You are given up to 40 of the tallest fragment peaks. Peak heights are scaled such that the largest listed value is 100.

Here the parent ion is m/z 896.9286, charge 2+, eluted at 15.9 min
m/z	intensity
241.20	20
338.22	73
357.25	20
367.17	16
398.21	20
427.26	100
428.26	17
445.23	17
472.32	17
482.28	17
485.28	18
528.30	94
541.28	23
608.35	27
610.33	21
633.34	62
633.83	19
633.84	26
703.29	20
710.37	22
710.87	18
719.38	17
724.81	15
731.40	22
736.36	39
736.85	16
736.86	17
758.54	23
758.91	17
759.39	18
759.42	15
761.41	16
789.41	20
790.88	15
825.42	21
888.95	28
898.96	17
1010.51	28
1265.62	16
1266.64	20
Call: [Delta:H(2)C(2)]-ITDATPASFSSHVDYR
Probability: 40%
Neutral mass: 1791.843 Da
Peaks accounted for:
- 427.26: b4
- 528.30: b5
- 338.22: y2
- 633.34: y11^2+
- 1010.51: y8
- 608.35: b6-NH3
- 710.37: y13-H2O^2+
- 241.20: b2
- 428.26: b4 isotope
- 719.38: y13^2+ or b14-H2O^2+
- 1265.62: y11

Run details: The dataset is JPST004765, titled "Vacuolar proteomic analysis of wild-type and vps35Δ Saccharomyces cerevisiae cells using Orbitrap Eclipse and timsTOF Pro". Sample organism: Saccharomyces cerevisiae. Recorded for this sample: strain: BY4741; material: isolated vacuoles; genotype: vps35 deletion; time: stationary phase. Proteolytic enzyme: trypsin. Expect fragment mass errors of up to 0.5 m/z.